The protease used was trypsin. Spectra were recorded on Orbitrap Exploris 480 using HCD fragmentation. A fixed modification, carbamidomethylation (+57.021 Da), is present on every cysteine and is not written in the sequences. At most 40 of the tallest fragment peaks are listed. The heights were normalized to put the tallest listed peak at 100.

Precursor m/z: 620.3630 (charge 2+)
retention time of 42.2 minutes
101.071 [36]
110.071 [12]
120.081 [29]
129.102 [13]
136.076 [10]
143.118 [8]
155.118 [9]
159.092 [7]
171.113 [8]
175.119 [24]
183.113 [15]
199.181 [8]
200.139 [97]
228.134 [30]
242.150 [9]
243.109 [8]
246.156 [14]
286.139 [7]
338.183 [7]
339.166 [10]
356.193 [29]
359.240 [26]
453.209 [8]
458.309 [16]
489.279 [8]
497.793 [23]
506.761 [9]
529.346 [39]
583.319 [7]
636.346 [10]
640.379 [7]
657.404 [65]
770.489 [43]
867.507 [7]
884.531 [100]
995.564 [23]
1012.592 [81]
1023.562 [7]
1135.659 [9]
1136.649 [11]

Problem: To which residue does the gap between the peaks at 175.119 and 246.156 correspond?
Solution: The gap amounts to 71.037; the matching residue is alanine (A) at residue mass 71.037.

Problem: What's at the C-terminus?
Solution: Arginine, written R.

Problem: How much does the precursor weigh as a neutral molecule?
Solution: Mass (neutral) 1238.711 Da, computed as (m/z − 1.00728) × 2.

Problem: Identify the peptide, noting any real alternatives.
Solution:
  NLQNLQAVLAR (near certain)

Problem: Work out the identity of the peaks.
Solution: y1 +R 175.119 | y2 +A 246.156 | y3 +L 359.240 | y4 +V 458.309 | y5 +A 529.346 | y6 +Q 657.404 | y7 +L 770.489 | y8 +N 884.531 | y9 +Q 1012.592 | b2 +NL 228.134 | b3 +Q 356.193 | b5 +NL 583.319 | y6-NH3 640.379 | y8-NH3 867.507 | y9-NH3 995.564 | b3-H2O 338.183 | b3-NH3 339.166 | b4-NH3 453.209 | a2 200.139 | int. AV-CO 143.118 | int. AV 171.113 | int. LQ 242.150 | int. QN 243.109 | immonium Q 101.071

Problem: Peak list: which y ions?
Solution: y1, y2, y3, y4, y5, y6, y7, y8 and y9.

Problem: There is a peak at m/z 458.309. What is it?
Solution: m/z 458.309 is y4: the last 4 residues (VLAR), charge 1+.

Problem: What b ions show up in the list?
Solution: b2, b3 and b5.